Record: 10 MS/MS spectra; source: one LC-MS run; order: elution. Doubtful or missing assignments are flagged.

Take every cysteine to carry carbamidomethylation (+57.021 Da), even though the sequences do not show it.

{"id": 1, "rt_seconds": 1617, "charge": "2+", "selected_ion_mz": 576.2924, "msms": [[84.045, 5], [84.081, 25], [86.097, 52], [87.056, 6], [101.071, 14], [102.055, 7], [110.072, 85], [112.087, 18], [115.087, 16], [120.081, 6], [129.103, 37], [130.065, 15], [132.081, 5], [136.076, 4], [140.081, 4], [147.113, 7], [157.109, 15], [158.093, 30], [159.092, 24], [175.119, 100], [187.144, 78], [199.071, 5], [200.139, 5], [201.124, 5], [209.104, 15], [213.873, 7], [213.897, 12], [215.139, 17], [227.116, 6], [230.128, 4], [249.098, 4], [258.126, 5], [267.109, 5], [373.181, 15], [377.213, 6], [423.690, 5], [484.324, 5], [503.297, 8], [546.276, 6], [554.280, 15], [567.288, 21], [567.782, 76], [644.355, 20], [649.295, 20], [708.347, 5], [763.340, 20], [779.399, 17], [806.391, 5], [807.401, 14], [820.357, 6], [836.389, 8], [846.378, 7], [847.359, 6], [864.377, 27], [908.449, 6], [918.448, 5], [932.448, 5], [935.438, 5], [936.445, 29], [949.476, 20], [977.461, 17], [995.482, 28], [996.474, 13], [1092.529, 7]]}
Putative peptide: RSEFENTLR 99%
Peak identities:
m/z 175.12: y1
m/z 503.30: y4
m/z 779.40: y6
m/z 908.45: y7
m/z 995.48: y8
m/z 373.18: b3
m/z 649.30: b5
m/z 763.34: b6
m/z 864.38: b7
m/z 977.46: b8
m/z 157.11: y1-H2O
m/z 158.09: y1-NH3
m/z 227.12: b2-NH3
m/z 846.38: b7-H2O
m/z 847.36: b7-NH3
m/z 423.69: b7-H2O²⁺
m/z 836.39: a7
m/z 949.48: a8
m/z 567.29: precursor-H2O²⁺
m/z 567.78: precursor-NH3²⁺
m/z 187.14: internal TL-CO
m/z 215.14: internal TL
m/z 84.05: E-H2O immonium
m/z 86.10: L/I immonium
m/z 87.06: N immonium
m/z 102.06: E immonium
m/z 112.09: R-NH3 immonium
m/z 120.08: F immonium

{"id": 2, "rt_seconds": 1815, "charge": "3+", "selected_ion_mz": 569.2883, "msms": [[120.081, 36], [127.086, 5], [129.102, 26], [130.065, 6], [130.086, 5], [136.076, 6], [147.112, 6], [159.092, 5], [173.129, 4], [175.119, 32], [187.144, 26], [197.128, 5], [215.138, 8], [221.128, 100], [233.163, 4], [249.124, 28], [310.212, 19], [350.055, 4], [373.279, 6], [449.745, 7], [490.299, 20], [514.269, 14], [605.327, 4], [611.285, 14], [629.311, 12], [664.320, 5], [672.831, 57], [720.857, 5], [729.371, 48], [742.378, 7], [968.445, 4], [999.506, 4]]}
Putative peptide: TFISTEERHDTITR 99%
Peak identities:
m/z 175.12: y1
m/z 490.30: y4
m/z 605.33: y5
m/z 742.38: y6
m/z 449.75: y7²⁺
m/z 514.27: y8²⁺
m/z 629.31: y10²⁺
m/z 672.83: y11²⁺
m/z 729.37: y12²⁺
m/z 249.12: b2
m/z 664.32: y11-NH3²⁺
m/z 720.86: y12-NH3²⁺
m/z 221.13: a2
m/z 187.14: internal TI-CO
m/z 197.13: internal TI-H2O
m/z 215.14: internal TI
m/z 120.08: F immonium

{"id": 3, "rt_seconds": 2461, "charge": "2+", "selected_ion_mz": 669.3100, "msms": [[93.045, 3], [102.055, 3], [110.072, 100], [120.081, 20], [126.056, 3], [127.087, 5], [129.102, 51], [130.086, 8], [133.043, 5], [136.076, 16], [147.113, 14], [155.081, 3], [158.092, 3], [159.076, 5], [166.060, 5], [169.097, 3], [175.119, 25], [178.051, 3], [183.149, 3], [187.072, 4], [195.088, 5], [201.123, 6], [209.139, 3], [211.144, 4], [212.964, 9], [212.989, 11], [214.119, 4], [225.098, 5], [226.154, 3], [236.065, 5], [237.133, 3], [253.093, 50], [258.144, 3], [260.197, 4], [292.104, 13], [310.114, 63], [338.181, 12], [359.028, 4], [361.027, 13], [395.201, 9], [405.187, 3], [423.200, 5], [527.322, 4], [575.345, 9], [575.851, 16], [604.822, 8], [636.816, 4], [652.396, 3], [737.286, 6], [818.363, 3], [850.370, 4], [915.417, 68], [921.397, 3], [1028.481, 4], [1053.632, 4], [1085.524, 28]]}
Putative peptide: DHGLPSYTEYR 99%
Peak identities:
m/z 175.12: y1
m/z 338.18: y2
m/z 818.36: y6
m/z 915.42: y7
m/z 1085.52: y9
m/z 253.09: b2
m/z 310.11: b3
m/z 423.20: b4
m/z 158.09: y1-NH3
m/z 292.10: b3-H2O
m/z 405.19: b4-H2O
m/z 225.10: a2
m/z 395.20: a4
m/z 183.15: internal LP-CO
m/z 195.09: internal HG
m/z 211.14: internal LP
m/z 102.06: E immonium
m/z 110.07: H immonium
m/z 136.08: Y immonium

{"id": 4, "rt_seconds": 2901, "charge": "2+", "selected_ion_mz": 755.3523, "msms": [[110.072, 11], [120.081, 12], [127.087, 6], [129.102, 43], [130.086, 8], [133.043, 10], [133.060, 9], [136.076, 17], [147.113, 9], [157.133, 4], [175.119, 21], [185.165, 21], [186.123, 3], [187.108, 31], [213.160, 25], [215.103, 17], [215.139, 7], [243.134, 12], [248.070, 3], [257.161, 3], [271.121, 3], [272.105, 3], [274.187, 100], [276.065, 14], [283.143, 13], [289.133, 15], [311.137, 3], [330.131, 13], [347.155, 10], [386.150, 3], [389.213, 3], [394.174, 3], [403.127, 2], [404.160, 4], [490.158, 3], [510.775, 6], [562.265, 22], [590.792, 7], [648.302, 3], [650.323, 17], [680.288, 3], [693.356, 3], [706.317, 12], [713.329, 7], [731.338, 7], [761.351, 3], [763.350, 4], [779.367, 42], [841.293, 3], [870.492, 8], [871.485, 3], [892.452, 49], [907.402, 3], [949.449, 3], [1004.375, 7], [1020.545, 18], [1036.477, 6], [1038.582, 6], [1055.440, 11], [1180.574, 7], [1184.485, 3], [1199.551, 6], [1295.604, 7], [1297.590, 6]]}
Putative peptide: DVDCKIENFDVR 99%
Peak identities:
m/z 175.12: y1
m/z 274.19: y2
m/z 389.21: y3
m/z 650.32: y5
m/z 779.37: y6
m/z 892.45: y7
m/z 1020.55: y8
m/z 510.78: y8²⁺
m/z 1180.57: y9
m/z 590.79: y9²⁺
m/z 1295.60: y10
m/z 648.30: y10²⁺
m/z 215.10: b2
m/z 330.13: b3
m/z 490.16: b4
m/z 731.34: b6
m/z 257.16: y2-NH3
m/z 761.35: y6-H2O
m/z 713.33: b6-H2O
m/z 187.11: a2
m/z 215.14: internal IE-CO
m/z 243.13: internal IE
m/z 248.07: internal DC-CO
m/z 276.07: internal DC
m/z 289.13: internal CK
m/z 404.16: internal DCK
m/z 120.08: F immonium
m/z 133.04: C(cam) immonium

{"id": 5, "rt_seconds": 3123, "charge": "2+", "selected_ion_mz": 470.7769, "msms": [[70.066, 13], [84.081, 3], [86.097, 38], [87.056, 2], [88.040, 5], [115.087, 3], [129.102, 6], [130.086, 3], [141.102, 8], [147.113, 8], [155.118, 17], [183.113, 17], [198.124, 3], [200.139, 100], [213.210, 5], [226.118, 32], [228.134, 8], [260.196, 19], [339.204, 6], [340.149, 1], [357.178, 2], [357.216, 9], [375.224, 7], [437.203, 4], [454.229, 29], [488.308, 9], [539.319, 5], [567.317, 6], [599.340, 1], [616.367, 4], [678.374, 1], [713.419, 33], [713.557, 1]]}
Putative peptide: NIPQIDLK 99%
Peak identities:
m/z 147.11: y1
m/z 260.20: y2
m/z 375.22: y3
m/z 488.31: y4
m/z 616.37: y5
m/z 713.42: y6
m/z 357.22: y6²⁺
m/z 228.13: b2
m/z 129.10: y1-H2O
m/z 130.09: y1-NH3
m/z 599.34: y5-NH3
m/z 87.06: a1
m/z 200.14: a2
m/z 198.12: internal PQ-CO
m/z 226.12: internal PQ
m/z 339.20: internal IPQ
m/z 357.18: internal QID
m/z 454.23: internal PQID
m/z 567.32: internal PQIDL
m/z 70.07: P immonium
m/z 84.08: K-NH3 immonium
m/z 86.10: L/I immonium
m/z 88.04: D immonium

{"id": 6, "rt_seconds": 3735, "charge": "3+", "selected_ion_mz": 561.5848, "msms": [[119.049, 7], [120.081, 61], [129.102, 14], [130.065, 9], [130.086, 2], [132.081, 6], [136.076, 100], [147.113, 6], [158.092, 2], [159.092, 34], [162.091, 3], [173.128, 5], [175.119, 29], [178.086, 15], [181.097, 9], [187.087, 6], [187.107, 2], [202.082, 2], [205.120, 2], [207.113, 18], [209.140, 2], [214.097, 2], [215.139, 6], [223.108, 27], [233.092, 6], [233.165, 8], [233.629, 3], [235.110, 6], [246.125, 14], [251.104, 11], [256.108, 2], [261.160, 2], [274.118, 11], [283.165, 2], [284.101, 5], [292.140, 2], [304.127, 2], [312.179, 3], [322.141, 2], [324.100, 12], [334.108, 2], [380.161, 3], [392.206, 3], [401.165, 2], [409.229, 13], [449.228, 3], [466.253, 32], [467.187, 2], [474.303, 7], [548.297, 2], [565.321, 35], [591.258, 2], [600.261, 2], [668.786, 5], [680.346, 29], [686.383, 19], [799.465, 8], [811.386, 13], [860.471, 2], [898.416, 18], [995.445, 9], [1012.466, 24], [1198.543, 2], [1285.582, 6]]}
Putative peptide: YSFSWNSMDVGPHR 99%
Peak identities:
m/z 175.12: y1
m/z 312.18: y2
m/z 409.23: y3
m/z 205.12: y3²⁺
m/z 466.25: y4
m/z 233.63: y4²⁺
m/z 565.32: y5
m/z 283.17: y5²⁺
m/z 680.35: y6
m/z 811.39: y7
m/z 898.42: y8
m/z 1012.47: y9
m/z 1198.54: y10
m/z 1285.58: y11
m/z 251.10: b2
m/z 158.09: y1-NH3
m/z 392.21: y3-NH3
m/z 449.23: y4-NH3
m/z 548.30: y5-NH3
m/z 995.45: y9-NH3
m/z 591.26: y10-NH3²⁺
m/z 233.09: b2-H2O
m/z 380.16: b3-H2O
m/z 467.19: b4-H2O
m/z 223.11: a2
m/z 202.08: internal NS
m/z 207.11: internal SF-CO
m/z 235.11: internal SF
m/z 246.13: internal SW-CO
m/z 256.11: internal SW-H2O
m/z 274.12: internal SW
m/z 292.14: internal GPH
m/z 304.13: internal SFS-H2O
m/z 322.14: internal SFS
m/z 334.11: internal SMD
m/z 120.08: F immonium
m/z 136.08: Y immonium
m/z 159.09: W immonium

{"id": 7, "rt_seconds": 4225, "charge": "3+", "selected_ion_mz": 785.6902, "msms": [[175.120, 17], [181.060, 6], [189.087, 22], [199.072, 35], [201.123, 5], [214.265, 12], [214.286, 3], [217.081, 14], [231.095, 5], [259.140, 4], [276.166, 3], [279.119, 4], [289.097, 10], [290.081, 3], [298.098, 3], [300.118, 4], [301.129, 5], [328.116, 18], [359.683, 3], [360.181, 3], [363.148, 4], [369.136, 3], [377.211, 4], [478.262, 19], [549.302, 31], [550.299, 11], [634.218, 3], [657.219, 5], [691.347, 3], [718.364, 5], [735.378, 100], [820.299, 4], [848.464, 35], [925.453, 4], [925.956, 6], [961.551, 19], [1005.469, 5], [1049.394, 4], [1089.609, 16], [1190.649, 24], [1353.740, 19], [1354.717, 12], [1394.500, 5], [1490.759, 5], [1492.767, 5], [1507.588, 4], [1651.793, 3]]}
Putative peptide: DTECGAACHYTQLIWATTTR 99%
Peak identities:
m/z 175.12: y1
m/z 276.17: y2
m/z 377.21: y3
m/z 478.26: y4
m/z 549.30: y5
m/z 735.38: y6
m/z 848.46: y7
m/z 961.55: y8
m/z 1089.61: y9
m/z 1190.65: y10
m/z 1353.74: y11
m/z 1490.76: y12
m/z 925.45: y16²⁺
m/z 1005.47: y17²⁺
m/z 217.08: b2
m/z 634.22: b6
m/z 1394.50: b12
m/z 1507.59: b13
m/z 259.14: y2-NH3
m/z 360.18: y3-NH3
m/z 718.36: y6-NH3
m/z 359.68: y6-NH3²⁺
m/z 199.07: b2-H2O
m/z 328.12: b3-H2O
m/z 189.09: a2
m/z 231.10: internal TE
m/z 289.10: internal CGA
m/z 290.08: internal EC
m/z 298.10: internal CH
m/z 301.13: internal HY
m/z 369.14: internal ACH
m/z 925.96: y16²⁺ 13C

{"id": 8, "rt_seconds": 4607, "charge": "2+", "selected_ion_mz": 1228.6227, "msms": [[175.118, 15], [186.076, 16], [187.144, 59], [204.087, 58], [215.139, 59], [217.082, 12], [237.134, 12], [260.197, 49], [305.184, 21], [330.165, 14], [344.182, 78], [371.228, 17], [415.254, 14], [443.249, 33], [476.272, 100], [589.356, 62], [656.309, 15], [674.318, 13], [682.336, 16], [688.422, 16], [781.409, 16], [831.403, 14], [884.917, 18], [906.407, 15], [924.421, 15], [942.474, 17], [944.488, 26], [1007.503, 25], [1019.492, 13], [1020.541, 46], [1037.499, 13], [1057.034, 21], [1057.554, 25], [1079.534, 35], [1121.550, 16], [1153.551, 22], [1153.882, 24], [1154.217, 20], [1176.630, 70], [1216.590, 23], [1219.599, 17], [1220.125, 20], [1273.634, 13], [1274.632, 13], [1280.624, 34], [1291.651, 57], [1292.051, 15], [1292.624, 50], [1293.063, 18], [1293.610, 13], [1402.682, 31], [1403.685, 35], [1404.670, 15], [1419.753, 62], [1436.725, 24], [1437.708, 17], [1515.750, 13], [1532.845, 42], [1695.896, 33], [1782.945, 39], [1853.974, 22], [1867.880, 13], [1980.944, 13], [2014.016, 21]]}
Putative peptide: TLEVCASYLKDGVSNMVISEIK 99%
Peak identities:
m/z 260.20: y2
m/z 476.27: y4
m/z 589.36: y5
m/z 688.42: y6
m/z 1020.54: y9
m/z 1176.63: y11
m/z 1291.65: y12
m/z 1419.75: y13
m/z 1532.85: y14
m/z 1695.90: y15
m/z 1782.95: y16
m/z 1853.97: y17
m/z 2014.02: y18
m/z 1007.50: y18²⁺
m/z 1057.03: y19²⁺
m/z 1121.55: y20²⁺
m/z 215.14: b2
m/z 344.18: b3
m/z 443.25: b4
m/z 674.32: b6
m/z 924.42: b8
m/z 1037.50: b9
m/z 1280.62: b11
m/z 1436.73: b13
m/z 884.92: b16²⁺
m/z 1867.88: b17
m/z 371.23: y3-H2O
m/z 1273.63: y12-H2O
m/z 1274.63: y12-NH3
m/z 656.31: b6-H2O
m/z 906.41: b8-H2O
m/z 1019.49: b9-H2O
m/z 187.14: a2
m/z 415.25: a4
m/z 1220.13: precursor-NH3²⁺
m/z 217.08: internal SE
m/z 330.17: internal ISE

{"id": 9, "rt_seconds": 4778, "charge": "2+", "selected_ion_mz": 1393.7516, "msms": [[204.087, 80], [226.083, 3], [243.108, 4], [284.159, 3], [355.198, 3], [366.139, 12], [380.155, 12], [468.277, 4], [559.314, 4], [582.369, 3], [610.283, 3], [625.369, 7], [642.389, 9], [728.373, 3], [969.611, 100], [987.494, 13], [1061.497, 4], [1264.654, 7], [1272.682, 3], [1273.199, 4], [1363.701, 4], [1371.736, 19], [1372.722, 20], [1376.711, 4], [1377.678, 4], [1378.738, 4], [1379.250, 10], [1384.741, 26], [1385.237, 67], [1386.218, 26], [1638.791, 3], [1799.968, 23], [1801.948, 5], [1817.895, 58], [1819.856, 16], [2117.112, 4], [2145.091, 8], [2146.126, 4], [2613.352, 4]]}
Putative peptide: NQPSFSGIRPSVTMTVDLTLPVSALR 60%; else other 40%
Peak identities:
m/z 642.39: y6
m/z 969.61: y9
m/z 1799.97: y17
m/z 1272.68: y24²⁺
m/z 243.11: b2
m/z 987.49: b9
m/z 1817.90: b17
m/z 2145.09: b20
m/z 625.37: y6-NH3
m/z 226.08: b2-NH3
m/z 1384.74: precursor-H2O²⁺
m/z 1385.24: precursor-NH3²⁺
m/z 284.16: internal PSV
m/z 355.20: internal PVSA
m/z 468.28: internal PVSAL

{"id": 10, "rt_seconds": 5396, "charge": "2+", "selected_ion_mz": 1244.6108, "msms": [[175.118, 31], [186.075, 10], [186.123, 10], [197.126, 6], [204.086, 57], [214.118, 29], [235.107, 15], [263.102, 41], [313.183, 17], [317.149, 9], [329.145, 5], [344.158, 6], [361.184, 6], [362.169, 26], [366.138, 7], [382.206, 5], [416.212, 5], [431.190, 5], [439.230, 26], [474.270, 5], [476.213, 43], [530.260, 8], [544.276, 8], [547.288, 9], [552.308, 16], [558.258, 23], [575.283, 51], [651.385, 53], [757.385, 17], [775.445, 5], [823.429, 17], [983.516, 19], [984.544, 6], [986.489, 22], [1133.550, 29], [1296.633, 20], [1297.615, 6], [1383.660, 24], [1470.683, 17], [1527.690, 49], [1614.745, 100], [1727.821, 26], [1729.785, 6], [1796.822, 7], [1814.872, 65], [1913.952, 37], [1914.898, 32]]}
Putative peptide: DFVNVVSISGSSYFYGDVITYR 99%
Peak identities:
m/z 175.12: y1
m/z 439.23: y3
m/z 552.31: y4
m/z 651.39: y5
m/z 823.43: y7
m/z 986.49: y8
m/z 1133.55: y9
m/z 1296.63: y10
m/z 1383.66: y11
m/z 1470.68: y12
m/z 1527.69: y13
m/z 1614.75: y14
m/z 1727.82: y15
m/z 1814.87: y16
m/z 1913.95: y17
m/z 263.10: b2
m/z 362.17: b3
m/z 476.21: b4
m/z 575.28: b5
m/z 1796.82: y16-H2O
m/z 344.16: b3-H2O
m/z 558.26: b5-NH3
m/z 235.11: a2
m/z 547.29: a5
m/z 186.12: internal VN-CO
m/z 214.12: internal VN
m/z 361.18: internal FVN

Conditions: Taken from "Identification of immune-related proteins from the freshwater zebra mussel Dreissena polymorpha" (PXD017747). Sample: Dreissena polymorpha. The digest was prepared with trypsin. Instrument: Q Exactive HF.